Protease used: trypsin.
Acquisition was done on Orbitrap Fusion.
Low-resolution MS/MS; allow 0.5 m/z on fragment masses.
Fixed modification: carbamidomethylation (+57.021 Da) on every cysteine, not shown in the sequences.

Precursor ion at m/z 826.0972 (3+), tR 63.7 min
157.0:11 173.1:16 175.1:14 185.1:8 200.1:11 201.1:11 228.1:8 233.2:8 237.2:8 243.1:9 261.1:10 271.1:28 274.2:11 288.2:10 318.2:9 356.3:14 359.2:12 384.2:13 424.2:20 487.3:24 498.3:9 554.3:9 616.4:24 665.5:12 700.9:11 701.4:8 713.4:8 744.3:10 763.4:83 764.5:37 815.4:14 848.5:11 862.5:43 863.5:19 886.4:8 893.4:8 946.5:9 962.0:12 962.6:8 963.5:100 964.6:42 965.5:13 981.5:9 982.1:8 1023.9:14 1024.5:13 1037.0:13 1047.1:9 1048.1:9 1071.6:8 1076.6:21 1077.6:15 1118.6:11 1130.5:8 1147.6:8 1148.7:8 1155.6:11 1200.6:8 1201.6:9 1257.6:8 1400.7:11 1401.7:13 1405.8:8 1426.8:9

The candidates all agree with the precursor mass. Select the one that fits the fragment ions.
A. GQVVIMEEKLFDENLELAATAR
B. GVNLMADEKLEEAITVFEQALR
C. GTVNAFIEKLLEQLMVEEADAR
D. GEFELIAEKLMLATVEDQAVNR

B; GVNLMADEKLEEAITVFEQALR.

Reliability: near certain
Interpreted peaks: 175.1 y1 | 243.1 a3 | 271.1 b3 | 288.2 y2 | 356.3 a4 | 359.2 y3 | 384.2 b4 | 487.3 y4 | 498.3 b5-NH3 | 616.4 y5 | 665.5 b12++ | 700.9 b13++ | 701.4 b7 | 763.4 y6 | 764.5 y6 isotope | 848.5 b16-H2O++ | 862.5 y7 | 863.5 y7 isotope | 963.5 y8 | 964.6 y8 isotope | 981.5 y17++ | 1047.1 y18++ | 1071.6 b10 | 1076.6 y9 | 1077.6 y9 isotope | 1147.6 y10 | 1200.6 b11 | 1400.7 b13 | 1405.8 y12